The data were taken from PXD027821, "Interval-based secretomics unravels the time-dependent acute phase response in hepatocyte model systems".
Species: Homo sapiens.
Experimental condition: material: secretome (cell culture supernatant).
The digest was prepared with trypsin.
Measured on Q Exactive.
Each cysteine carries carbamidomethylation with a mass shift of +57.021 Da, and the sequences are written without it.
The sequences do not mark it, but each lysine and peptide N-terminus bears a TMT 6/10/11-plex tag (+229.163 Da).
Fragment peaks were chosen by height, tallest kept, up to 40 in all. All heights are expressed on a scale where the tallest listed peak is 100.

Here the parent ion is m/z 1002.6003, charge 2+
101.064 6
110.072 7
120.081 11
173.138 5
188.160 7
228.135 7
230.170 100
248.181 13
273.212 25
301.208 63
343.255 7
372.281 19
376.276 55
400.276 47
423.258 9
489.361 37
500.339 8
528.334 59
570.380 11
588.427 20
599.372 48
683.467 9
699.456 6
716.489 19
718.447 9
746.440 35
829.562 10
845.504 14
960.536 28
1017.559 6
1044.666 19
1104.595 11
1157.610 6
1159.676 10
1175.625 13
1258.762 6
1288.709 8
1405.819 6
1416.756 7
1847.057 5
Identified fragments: y1+ = 376.276, y2+ = 489.361, y3+ = 588.427, y4+ = 716.489, y5+ = 829.562, y8+ = 1044.666, y9+ = 1159.676, y10+ = 1258.762, y11+ = 1405.819, b1+ = 301.208, b2+ = 400.276, b3+ = 528.334, b4+ = 599.372, b5+ = 746.440, b6+ = 845.504, b7+ = 960.536, b8+ = 1017.559, b9+ = 1104.595, b10+ = 1175.625, b11+ = 1288.709, b12+ = 1416.756, y4-NH3+ = 699.456, b10-H2O+ = 1157.610, a1+ = 273.212, a2+ = 372.281, a3+ = 500.339, a5+ = 718.447, int VQ = 228.135, F immonium = 120.081, cleaved tag = 230.170
Possible sequences:
1) AVQAFVDGSAIQVLK (confident)
Modified residues: only the fixed ones
Cleavages seen: 14 of 14
Stretches of unproven order: none